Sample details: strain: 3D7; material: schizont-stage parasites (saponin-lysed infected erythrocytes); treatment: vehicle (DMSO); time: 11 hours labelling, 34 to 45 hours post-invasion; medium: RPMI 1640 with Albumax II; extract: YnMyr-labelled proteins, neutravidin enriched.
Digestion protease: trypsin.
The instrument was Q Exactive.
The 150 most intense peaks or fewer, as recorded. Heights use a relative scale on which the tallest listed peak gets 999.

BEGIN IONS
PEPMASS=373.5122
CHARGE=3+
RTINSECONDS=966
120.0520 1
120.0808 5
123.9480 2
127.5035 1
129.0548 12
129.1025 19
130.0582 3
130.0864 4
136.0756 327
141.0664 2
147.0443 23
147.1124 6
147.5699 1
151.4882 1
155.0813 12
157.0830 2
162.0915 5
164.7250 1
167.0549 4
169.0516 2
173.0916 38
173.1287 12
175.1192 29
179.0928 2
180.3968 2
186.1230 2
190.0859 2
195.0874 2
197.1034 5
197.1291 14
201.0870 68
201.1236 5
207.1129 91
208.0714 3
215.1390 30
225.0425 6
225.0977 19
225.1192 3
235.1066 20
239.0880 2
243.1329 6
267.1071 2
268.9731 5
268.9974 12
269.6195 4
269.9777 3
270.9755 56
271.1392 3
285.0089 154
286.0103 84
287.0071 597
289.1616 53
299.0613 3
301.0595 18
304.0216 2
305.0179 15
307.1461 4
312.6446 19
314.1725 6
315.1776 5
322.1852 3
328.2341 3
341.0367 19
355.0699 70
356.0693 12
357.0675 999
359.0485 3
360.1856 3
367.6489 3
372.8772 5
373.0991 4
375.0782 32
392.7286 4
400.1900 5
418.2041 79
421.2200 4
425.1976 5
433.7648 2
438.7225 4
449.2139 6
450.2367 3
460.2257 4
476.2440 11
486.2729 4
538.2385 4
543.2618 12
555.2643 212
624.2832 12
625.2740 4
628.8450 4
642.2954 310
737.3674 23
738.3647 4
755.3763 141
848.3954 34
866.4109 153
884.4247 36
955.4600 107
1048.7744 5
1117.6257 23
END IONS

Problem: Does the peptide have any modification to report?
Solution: No reportable modification.

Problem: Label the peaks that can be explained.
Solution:
- y1, 175.12
- y2, 289.16
- y3, 418.20
- y4, 555.26
- y5, 642.30
- y6, 755.38
- y7, 884.42
- y8, 955.46
- b2, 235.11
- y3-H2O, 400.19
- y4-NH3, 538.24
- y4-NH3++, 269.62
- y5-H2O, 624.28
- y5-NH3, 625.27
- y5-H2O++, 312.64
- y6-H2O, 737.37
- y7-H2O, 866.41
- a2, 207.11
- internal-AE-CO, 173.09
- internal-LS-CO, 173.13
- internal-SH-CO, 197.10
- internal-AE, 201.09
- internal-LS, 201.12
- internal-EL-CO, 215.14
- internal-SH, 225.10
- internal-EL, 243.13
- internal-HE, 267.11
- internal-AEL, 314.17
- imm Y, 136.08
- y6-H2O isotope, 738.36

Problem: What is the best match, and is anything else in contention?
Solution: YAELSHENR (99%)

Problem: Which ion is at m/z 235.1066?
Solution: The peak at m/z 235.1066 belongs to b2, i.e. the first 2 residues (YA), charge 1+.

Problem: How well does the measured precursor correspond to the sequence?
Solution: From the calculated m/z, 373.5124, an error of -0.4 ppm follows.

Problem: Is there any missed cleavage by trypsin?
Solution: No missed sites.